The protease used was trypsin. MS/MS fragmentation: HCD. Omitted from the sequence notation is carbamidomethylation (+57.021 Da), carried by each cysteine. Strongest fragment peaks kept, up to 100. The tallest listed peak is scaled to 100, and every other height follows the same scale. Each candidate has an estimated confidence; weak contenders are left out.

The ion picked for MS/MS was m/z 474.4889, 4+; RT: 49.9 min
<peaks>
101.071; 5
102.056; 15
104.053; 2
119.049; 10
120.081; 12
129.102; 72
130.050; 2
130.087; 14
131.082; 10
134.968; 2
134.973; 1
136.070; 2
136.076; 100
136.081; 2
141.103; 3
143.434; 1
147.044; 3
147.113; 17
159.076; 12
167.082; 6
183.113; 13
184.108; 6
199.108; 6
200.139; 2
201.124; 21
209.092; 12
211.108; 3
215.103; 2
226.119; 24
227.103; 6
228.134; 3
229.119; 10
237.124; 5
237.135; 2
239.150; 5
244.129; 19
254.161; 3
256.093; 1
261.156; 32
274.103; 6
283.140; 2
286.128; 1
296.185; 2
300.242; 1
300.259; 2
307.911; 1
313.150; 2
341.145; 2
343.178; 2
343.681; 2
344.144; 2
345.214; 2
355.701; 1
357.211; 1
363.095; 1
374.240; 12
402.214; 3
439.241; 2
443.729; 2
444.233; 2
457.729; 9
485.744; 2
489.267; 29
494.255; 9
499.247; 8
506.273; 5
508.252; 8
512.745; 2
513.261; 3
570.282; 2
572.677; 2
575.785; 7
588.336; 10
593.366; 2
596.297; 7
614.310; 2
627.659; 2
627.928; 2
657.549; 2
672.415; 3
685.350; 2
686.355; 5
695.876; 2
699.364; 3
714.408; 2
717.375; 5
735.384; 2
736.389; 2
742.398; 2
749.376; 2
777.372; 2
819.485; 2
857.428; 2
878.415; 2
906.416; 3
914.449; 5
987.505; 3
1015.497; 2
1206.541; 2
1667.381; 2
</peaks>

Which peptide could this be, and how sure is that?
TGDKPRMQTYEVDLNK
Probability correct: 0.99

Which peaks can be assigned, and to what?
* 101.071 = imm(Q)
* 102.056 = imm(E)
* 104.053 = imm(M)
* 129.102 = y1-H2O
* 130.087 = y1-NH3
* 131.082 = y2++
* 136.076 = imm(Y)
* 147.113 = y1
* 159.076 = b2
* 200.139 = internal LN-CO
* 201.124 = internal EV-CO
* 211.108 = internal EV-H2O
* 215.103 = internal VD
* 228.134 = internal LN
* 229.119 = internal EV
* 244.129 = y2-NH3
* 254.161 = internal PR
* 256.093 = b3-H2O
* 261.156 = y2
* 274.103 = b3
* 344.144 = internal EVD
* 357.211 = y3-NH3
* 374.240 = y3
* 457.729 = b8++
* 489.267 = y4
* 499.247 = b5
* 508.252 = b9++
* 513.261 = internal PRMQ
* 588.336 = y5
* 614.310 = internal PRMQT
* 699.364 = y6-H2O
* 717.375 = y6
* 777.372 = internal PRMQTY
* 914.449 = b8
* 987.505 = a9
* 1015.497 = b9

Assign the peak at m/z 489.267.
The signal at m/z 489.267 corresponds to y4, namely the last 4 residues (DLNK), charge 1+.

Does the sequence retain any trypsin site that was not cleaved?
Missed after R6; count 1.

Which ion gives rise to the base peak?
The ion imm(Y) accounts for m/z 136.076: the immonium ion of tyrosine.